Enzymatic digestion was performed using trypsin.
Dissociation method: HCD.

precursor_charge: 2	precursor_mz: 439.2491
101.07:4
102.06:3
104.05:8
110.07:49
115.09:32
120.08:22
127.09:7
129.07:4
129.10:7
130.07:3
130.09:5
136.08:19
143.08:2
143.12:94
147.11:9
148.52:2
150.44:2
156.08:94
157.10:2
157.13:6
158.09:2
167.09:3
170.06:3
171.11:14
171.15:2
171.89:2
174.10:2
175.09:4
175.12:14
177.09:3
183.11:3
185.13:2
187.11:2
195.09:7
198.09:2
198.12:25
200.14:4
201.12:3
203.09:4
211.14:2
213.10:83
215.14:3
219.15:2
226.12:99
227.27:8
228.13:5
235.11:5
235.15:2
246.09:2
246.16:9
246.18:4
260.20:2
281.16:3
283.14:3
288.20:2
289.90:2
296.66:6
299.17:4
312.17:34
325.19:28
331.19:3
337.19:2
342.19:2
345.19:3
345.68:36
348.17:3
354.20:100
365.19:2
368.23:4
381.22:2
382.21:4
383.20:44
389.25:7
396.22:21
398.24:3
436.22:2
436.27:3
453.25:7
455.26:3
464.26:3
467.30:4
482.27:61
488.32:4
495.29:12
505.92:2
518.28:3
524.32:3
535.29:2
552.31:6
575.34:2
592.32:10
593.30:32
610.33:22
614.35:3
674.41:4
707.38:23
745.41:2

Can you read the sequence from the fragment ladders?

The precursor at m/z 439.2491, charge 2+, has a neutral mass of 876.484 Da.

y ladder as read from the C-terminus, with water plus a proton (19.018) as the base:
y1 156.08: +137.06 = H
y2 213.10: +57.02 = G
y3 312.17: +99.07 = V
y4 383.20: +71.03 = A
y5 482.27: +99.07 = V
y6 610.33: +128.06 = Q
y7 707.38: +97.05 = P
MH+ - last y ion: 170.11 = perhaps A + V, or G + L/I (order unknown)

b series from the N-terminal end, starting value H+ (1.007):
b2 171.11: +170.10 = perhaps A + V, or G + L/I (order unknown)
b4 396.22: +225.11 = perhaps P + Q (order unknown)
b5 495.29: +99.07 = V

Sequence with mass gaps: [gap 170.10]PQVAVGH.

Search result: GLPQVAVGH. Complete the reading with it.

- GL: calculated 170.106, observed 170.10
Calculated mass 876.482 Da; observed 876.484 Da.

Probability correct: 99%
Matched peaks: 156.08 y1 +H, 213.10 y2 +G, 312.17 y3 +V, 383.20 y4 +A, 482.27 y5 +V, 610.33 y6 +Q, 707.38 y7 +P, 354.20 y7(2+), 171.11 b2 +GL, 396.22 b4 +PQ, 495.29 b5 +V, 195.09 y2-H2O, 365.19 y4-H2O, 593.30 y6-NH3, 345.68 y7-NH3(2+), 143.12 a2, 368.23 a4, 467.30 a5, 129.10 internal VG-CO, 157.10 internal VG, 198.12 internal PQ-CO, 200.14 internal QV-CO, 211.14 internal LP, 226.12 internal PQ, 228.13 internal QV, 299.17 internal QVA, 325.19 internal PQV, 398.24 internal QVAV, 552.31 internal PQVAVG, 101.07 immonium Q, 110.07 immonium H